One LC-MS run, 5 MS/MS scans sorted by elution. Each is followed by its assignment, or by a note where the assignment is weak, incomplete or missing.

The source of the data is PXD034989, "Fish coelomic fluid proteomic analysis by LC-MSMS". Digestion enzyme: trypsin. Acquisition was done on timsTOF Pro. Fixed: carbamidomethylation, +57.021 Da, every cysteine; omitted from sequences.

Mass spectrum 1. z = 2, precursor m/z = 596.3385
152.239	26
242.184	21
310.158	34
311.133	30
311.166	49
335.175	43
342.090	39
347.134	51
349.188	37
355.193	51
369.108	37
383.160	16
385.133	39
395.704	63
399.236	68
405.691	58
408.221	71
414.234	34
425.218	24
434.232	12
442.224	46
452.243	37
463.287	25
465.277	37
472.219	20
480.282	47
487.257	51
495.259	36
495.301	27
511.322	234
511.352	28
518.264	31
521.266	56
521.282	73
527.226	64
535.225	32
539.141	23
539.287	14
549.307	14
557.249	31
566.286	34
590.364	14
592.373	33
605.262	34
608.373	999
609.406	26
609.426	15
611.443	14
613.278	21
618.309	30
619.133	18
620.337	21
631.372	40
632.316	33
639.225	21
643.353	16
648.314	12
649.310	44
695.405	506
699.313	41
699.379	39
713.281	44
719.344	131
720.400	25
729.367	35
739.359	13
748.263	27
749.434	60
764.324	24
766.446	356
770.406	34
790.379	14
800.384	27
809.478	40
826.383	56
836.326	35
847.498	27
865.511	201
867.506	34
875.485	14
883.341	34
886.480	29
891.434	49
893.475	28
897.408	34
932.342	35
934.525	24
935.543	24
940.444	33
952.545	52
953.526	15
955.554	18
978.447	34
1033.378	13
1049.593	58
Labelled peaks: 511.322 = y5; 608.373 = y6 +P; 695.405 = y7 +S; 766.446 = y8 +A; 865.511 = y9 +V; 952.545 = y10 +S; 1049.593 = y11 +P; 242.184 = y2-18; 847.498 = y9-18; 934.525 = y10-18; 408.221 = b5-18; 566.286 = b7-18; 349.188 = PPPG internal
Interpretation: AAPSVASPPPGLK 0.99
Precursor error: -2.9 ppm | Stretches of unproven order: P9-K13

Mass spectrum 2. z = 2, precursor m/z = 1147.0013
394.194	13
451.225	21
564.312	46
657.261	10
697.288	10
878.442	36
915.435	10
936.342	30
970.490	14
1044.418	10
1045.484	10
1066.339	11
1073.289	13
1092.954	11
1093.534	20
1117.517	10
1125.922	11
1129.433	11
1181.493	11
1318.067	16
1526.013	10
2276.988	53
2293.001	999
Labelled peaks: 451.225 = y3 +FER; 564.312 = y4 +L; 878.442 = y6 +QW; 1093.534 = y8 +SQ; 1129.433 = b10
Interpretation: VFM[Oxidation]NTCDASSASQQWLFER 0.90
Precursor error: -2.6 ppm | Stretches of unproven order: V1-S10, S12-Q13, Q14-W15, F17-R19

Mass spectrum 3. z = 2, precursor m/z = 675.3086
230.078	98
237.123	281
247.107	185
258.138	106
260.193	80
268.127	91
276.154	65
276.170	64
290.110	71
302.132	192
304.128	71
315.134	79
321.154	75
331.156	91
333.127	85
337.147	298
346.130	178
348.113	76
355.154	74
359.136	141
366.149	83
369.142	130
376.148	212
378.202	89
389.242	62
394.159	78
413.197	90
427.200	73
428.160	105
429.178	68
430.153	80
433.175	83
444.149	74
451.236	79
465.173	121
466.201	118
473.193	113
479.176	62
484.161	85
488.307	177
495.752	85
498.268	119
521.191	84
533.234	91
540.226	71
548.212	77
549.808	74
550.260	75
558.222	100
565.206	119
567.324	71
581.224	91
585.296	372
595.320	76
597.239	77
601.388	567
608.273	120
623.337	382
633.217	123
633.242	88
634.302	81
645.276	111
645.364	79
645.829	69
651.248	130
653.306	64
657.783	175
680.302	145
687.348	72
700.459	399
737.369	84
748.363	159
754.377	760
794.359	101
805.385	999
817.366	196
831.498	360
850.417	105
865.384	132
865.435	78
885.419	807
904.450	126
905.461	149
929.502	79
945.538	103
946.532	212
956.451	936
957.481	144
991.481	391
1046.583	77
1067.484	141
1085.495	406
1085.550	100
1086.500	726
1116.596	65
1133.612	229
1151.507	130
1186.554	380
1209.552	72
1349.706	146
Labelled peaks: 276.154 = y2 +EK; 389.242 = y3 +L; 623.337 = y5 +SF; 754.377 = y6 +M; 885.419 = y7 +M; 956.451 = y8 +A; 1085.495 = y9 +E; 394.159 = b3 +YTE; 1067.484 = y9-18; 247.107 = b2-18; 376.148 = b3-18; 237.123 = a2; 302.132 = TEA internal; 366.149 = MSF internal; 433.175 = TEAM internal
Interpretation: YTEAMMSFLEK 0.99
Precursor error: -1.2 ppm | Stretches of unproven order: Y1-T2, S7-F8, E10-K11
Another precursor seems to contribute: ESSTNMVILDIK (2+), giving 260.193 = y2; 488.307 = y4; 601.388 = y5; 700.459 = y6; 831.498 = y7; 945.538 = y8; 1046.583 = y9; 1133.612 = y10

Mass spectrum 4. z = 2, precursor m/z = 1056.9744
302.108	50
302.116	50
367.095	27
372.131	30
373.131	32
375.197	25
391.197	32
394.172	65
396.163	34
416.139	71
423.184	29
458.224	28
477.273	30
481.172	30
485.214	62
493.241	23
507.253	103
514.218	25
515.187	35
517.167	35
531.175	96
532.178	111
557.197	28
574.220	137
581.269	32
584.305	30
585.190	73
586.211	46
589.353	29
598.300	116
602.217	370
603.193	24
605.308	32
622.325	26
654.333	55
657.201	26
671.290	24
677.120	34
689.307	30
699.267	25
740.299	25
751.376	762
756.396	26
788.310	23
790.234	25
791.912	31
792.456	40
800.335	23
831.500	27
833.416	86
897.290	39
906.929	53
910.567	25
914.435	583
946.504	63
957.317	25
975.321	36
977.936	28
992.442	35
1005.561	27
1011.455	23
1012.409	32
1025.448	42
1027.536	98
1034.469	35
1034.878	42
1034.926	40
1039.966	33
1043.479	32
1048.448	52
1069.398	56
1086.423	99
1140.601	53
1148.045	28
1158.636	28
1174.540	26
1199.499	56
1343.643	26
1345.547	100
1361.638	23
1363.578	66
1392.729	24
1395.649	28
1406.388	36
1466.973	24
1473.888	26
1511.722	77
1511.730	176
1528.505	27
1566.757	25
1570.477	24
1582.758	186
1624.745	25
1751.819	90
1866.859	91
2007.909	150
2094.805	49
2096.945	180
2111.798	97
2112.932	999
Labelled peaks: 394.172 = y3 +CSK; 507.253 = y4 +L; 654.333 = y5 +F; 751.376 = y6 +P; 914.435 = y7 +Y; 1027.536 = y8 +I; 1140.601 = y9 +I; 1511.730 = y12 +PCN; 1582.758 = y13 +A; 302.116 = b2 +DW; 531.175 = b4 +ND; 602.217 = b5 +A; 699.267 = b6 +P; 1086.423 = b9 +CNI; 1199.499 = b10 +I; 585.190 = b5-17; 1069.398 = b9-17; 1345.547 = b11-17; 574.220 = a5; 1048.448 = precursor-17^2; 2112.932 = precursor; 372.131 = PCN internal; 485.214 = PCNI internal; 598.300 = PCNII internal
Interpretation: DWNDAPCNIIYPFLCSK 0.99
Precursor error: -4.8 ppm | Stretches of unproven order: D1-W2, N3-D4, C7-N8, C15-K17

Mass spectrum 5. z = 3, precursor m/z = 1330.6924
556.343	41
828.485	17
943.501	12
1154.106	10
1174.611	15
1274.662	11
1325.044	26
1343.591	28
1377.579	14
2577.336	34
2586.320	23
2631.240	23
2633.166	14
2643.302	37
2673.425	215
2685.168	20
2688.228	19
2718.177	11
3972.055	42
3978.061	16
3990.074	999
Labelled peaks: 556.343 = y5; 2577.336 = y24; 828.485 = b9; 943.501 = b10 +D; 1174.611 = b23^2; 2673.425 = y25-17; 3990.074 = precursor
Interpretation: VASLGLTSVDEDLIASLGNLHELDISSNQLTEVPQALK 0.60